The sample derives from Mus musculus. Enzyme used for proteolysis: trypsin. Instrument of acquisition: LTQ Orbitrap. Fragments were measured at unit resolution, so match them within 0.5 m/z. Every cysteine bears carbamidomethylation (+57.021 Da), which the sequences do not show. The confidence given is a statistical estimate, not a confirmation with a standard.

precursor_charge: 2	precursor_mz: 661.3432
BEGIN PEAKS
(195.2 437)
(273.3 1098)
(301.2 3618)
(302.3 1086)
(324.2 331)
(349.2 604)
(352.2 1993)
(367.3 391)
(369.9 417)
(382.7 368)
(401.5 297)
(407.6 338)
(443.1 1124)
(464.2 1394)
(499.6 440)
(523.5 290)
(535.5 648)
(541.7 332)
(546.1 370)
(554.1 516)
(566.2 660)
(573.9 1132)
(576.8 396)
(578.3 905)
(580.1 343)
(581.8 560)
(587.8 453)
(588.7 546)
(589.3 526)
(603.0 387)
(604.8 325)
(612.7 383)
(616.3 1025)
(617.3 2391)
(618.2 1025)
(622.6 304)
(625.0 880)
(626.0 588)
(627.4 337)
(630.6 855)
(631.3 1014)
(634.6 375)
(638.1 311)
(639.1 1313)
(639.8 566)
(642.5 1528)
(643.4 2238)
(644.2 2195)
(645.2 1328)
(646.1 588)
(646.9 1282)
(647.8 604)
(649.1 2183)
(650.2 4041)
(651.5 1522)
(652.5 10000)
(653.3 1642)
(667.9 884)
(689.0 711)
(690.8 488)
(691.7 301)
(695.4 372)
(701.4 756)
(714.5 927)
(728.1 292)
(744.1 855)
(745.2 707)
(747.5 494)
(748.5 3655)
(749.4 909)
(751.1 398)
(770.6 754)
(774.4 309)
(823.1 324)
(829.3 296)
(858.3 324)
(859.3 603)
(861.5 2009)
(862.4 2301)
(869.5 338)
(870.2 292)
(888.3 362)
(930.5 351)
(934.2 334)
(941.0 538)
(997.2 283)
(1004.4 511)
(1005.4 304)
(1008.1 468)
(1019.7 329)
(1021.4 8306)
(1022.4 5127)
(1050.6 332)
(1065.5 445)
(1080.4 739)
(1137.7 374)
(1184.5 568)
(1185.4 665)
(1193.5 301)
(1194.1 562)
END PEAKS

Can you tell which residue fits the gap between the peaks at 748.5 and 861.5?
The gap amounts to 113.0; the matching residue is leucine or isoleucine (L/I) at residue mass 113.1.

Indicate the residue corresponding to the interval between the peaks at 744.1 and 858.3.
The match is asparagine (N): gap 114.2, residue mass 114.0.

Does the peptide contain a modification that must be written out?
Yes, report a heavy SILAC label on R11.

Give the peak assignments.
y3 +VSR[Label:13C(6)] 367.3 | y4 +P 464.2 | y5 +N 578.3 | y6 +A 649.1 | y7 +V 748.5 | y8 +I 861.5 | y9 +C 1021.4 | y10 +Y 1184.5 | b2 +HY 301.2 | b4 +CI 573.9 | b6 +VA 744.1 | b7 +N 858.3 | y3-H2O 349.2 | y6-H2O 631.3 | b3-H2O 443.1 | a4 546.1 | precursor-H2O 2+ 652.5 | y7 isotope 749.4 | y9 isotope 1022.4

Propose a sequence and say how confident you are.
1. HYCIVANPVSR[Label:13C(6)] (confidence 99%)